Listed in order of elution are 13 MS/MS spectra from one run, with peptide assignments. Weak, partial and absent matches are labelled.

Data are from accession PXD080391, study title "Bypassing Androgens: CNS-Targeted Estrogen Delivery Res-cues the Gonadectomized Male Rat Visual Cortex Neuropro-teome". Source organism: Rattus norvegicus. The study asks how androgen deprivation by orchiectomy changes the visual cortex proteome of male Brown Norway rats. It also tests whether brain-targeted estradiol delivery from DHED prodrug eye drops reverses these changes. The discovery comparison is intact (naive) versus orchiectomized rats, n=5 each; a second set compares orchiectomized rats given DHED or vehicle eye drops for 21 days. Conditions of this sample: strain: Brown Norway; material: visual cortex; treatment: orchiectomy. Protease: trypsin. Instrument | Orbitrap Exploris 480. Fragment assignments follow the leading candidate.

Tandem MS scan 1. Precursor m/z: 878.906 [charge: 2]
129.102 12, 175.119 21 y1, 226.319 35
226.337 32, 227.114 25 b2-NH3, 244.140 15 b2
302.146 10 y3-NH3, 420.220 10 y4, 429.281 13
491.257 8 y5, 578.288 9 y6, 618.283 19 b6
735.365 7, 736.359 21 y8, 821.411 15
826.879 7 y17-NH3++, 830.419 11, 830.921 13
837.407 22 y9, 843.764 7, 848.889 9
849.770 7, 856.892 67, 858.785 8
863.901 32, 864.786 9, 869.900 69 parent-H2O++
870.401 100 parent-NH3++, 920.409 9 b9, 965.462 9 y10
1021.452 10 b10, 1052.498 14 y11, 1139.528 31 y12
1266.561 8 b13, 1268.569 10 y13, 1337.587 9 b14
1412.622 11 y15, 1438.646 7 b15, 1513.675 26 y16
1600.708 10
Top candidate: SRTGSESSQTGTSATSGR
Posterior probability: 0.99
Lower-ranked matches: none in contention
Elemental formula: C65H113N25O32 | Protein: Eukaryotic translation initiation factor 4B (Eif4b, Q5RKG9)

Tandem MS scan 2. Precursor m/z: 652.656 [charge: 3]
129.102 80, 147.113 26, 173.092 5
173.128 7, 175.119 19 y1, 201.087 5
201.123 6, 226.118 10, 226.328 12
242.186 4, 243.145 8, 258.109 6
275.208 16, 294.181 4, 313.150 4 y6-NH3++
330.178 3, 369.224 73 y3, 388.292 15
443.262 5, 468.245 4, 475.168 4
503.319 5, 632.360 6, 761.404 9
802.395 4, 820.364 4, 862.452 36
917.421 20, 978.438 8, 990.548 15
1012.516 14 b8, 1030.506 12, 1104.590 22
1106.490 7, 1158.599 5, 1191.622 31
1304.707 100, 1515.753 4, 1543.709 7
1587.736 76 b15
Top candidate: TRRPKEEDSSAGTGDPPR
Posterior probability: 0.60
Lower-ranked matches: something unlisted (0.40)
Likely interfering peptide: LSNKTEEDIKK [z=2] - y1 147.113, b2 201.123, y2 275.208, y3 388.292, b4 443.262, y4 503.319, y5 632.360, y6 761.404, b7 802.395, y7 862.452, b8 917.421, y8 990.548, b9 1030.506, y9 1104.590, b10 1158.599, y10 1191.622

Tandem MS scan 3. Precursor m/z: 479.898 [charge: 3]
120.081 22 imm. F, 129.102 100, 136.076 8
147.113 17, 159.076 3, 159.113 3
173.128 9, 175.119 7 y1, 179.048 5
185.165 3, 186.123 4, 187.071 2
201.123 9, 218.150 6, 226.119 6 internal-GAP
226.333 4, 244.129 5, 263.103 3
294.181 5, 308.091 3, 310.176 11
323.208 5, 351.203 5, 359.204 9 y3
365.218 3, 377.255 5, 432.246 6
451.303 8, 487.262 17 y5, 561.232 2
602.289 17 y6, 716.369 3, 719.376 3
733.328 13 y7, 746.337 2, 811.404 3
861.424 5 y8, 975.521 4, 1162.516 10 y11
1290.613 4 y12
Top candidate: FKGEDKMDGAPSR
Posterior probability: 0.99
Lower-ranked matches: none in contention
Elemental formula: C60H96N18O21S | Protein: Polypyrimidine tract-binding protein 2 (Ptbp2, Q66H20)

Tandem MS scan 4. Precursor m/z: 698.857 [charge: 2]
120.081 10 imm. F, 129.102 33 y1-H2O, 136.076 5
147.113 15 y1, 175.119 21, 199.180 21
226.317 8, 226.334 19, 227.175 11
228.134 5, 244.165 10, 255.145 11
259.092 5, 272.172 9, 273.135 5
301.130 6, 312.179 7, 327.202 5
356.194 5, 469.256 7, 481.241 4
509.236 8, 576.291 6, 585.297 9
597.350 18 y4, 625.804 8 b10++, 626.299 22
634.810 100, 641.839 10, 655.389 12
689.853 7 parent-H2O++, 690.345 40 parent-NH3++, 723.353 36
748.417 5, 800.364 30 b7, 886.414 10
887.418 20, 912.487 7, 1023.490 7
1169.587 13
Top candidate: RQNGQTDFFRK
Posterior probability: 0.60
Lower-ranked matches: something unlisted (0.40)

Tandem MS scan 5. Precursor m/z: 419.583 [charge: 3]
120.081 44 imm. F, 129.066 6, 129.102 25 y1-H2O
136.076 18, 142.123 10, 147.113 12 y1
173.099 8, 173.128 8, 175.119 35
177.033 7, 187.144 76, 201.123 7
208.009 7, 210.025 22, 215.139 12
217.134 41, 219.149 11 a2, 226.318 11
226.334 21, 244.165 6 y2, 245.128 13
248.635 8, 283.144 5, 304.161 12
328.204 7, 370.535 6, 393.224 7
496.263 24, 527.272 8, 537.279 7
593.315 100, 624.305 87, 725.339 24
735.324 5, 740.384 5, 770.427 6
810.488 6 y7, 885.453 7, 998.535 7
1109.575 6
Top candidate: VFTVSHIKTPK
Posterior probability: 0.90
Lower-ranked matches: none in contention
Elemental formula: C59H97N15O15 | Protein: Synaptic vesicle glycoprotein 2B (Sv2b, Q63564)

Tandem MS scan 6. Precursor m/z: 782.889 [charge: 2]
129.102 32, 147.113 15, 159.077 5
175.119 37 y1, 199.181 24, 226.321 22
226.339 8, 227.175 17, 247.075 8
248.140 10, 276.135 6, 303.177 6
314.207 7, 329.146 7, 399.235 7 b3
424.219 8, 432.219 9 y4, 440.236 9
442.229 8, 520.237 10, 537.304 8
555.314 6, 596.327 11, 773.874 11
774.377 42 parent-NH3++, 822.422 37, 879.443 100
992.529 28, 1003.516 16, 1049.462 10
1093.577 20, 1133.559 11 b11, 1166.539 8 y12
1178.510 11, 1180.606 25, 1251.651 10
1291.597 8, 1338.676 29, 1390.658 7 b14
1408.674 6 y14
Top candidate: RLEGSFLGGSEAGER
Posterior probability: 0.90
Lower-ranked matches: none in contention
Elemental formula: C65H105N21O24 | Protein: Neurosecretory protein VGF (Vgf, P20156)

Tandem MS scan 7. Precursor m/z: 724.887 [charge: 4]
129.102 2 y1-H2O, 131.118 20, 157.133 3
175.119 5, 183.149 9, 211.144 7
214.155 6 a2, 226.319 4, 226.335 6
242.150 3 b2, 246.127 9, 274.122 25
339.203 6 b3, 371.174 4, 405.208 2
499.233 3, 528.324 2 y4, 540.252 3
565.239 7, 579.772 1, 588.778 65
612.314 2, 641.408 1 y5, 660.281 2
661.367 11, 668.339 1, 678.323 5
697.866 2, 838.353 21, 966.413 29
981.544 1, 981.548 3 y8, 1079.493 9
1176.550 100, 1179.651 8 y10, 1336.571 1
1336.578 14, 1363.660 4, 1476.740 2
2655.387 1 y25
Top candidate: QLPSAGADKNLVTGDHIPTPQDLPQRK
Posterior probability: 0.60
Lower-ranked matches: something unlisted (0.40)

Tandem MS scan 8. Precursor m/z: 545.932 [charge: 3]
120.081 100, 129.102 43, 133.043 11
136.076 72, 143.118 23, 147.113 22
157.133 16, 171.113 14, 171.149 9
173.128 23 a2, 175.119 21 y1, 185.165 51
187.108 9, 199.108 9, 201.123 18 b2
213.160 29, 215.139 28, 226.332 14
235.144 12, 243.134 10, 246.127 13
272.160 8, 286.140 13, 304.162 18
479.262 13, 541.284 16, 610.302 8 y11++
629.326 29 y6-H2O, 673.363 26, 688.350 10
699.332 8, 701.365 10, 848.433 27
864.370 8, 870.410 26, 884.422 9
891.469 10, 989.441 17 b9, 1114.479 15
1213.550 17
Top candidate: SLESDVKDDTSGNLR
Posterior probability: 0.90
Lower-ranked matches: none in contention
Elemental formula: C65H110N20O29

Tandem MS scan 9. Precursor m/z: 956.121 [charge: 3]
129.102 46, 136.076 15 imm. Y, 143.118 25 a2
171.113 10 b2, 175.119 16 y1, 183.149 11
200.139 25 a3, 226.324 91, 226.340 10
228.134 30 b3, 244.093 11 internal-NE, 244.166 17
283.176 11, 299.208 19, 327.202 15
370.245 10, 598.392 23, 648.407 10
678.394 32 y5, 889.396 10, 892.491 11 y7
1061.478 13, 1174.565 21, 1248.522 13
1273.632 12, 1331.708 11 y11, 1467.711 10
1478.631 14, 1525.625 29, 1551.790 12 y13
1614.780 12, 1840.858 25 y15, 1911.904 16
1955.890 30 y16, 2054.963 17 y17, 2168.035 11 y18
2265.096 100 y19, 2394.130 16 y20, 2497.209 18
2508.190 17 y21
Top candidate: GIGMNEPLVDC[+57.0215]EGYPRADVDLYQVR
Posterior probability: 0.99
Lower-ranked matches: none in contention
Elemental formula: C123H192N34O41S2 | Protein: 26S proteasome non-ATPase regulatory subunit 9 (Psmd9, Q9WTV5)
Likely interfering peptide: AKVAPEEVSEVIFGHVLTAGC[+57.0215]GQNPTR [z=3] - b3 299.208, b4 370.245, y8 889.396, y10 1061.478, y11 1174.565, y12 1273.632, y14 1467.711, y15 1614.780, y23 2497.209

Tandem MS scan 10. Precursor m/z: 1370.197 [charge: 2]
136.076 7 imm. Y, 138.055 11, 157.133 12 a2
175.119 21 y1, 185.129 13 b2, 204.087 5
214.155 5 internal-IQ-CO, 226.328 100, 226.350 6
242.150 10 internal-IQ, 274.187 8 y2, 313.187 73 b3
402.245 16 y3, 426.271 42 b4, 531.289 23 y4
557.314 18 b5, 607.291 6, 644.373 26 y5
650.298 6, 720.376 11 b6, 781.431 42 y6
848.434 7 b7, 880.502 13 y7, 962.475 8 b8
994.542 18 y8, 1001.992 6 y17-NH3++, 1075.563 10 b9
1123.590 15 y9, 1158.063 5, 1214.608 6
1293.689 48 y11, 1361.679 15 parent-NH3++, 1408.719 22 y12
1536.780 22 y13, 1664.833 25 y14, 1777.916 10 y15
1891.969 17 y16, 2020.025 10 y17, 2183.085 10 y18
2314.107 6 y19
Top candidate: AIQIMYQNLQQDGLENVHLEQVR
Posterior probability: 0.99
Lower-ranked matches: none in contention
Elemental formula: C118H191N35O38S

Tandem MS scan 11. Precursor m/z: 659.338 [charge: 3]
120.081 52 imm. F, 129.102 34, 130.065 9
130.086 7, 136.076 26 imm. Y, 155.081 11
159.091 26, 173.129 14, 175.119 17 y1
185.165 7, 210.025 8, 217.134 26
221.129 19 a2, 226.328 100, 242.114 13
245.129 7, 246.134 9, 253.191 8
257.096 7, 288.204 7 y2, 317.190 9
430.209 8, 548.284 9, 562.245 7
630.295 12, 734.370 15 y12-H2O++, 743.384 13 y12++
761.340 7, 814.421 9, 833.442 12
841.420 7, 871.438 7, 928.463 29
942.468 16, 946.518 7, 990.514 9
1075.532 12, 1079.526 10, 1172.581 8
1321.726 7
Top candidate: TFLEYLDYEKDALSIR
Posterior probability: 0.60
Lower-ranked matches: something unlisted (0.40)

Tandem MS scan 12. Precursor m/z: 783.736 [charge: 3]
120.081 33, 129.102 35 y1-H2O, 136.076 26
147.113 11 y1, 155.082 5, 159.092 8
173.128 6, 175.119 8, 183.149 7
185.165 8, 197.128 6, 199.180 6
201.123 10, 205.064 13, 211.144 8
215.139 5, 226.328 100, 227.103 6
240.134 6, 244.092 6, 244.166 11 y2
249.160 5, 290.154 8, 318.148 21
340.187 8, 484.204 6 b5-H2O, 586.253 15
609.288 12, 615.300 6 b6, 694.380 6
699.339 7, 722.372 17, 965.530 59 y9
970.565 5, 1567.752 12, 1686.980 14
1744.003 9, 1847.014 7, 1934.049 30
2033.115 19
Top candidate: EAETALPIEMDLAPPEDVALPK
Posterior probability: 0.60
Lower-ranked matches: something unlisted (0.40)

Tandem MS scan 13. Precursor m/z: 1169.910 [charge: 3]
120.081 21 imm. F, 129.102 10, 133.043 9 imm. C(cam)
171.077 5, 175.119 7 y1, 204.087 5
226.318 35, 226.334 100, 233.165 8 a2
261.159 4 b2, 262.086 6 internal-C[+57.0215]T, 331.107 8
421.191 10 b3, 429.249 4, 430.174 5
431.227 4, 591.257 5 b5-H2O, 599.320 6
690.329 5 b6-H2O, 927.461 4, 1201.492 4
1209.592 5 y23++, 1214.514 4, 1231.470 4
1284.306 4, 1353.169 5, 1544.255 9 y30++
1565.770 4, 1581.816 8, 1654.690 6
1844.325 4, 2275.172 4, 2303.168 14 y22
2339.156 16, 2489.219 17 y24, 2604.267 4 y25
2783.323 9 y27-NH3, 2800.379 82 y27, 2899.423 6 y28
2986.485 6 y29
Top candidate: FIC[+57.0215]TSVPVDADMC[+57.0215]AASVAAGGAEELRSNVLQLR
Posterior probability: 0.90
Lower-ranked matches: none in contention
Elemental formula: C147H243N43O50S3 | Protein: Neuronal pentraxin-1 (Nptx1, P47971)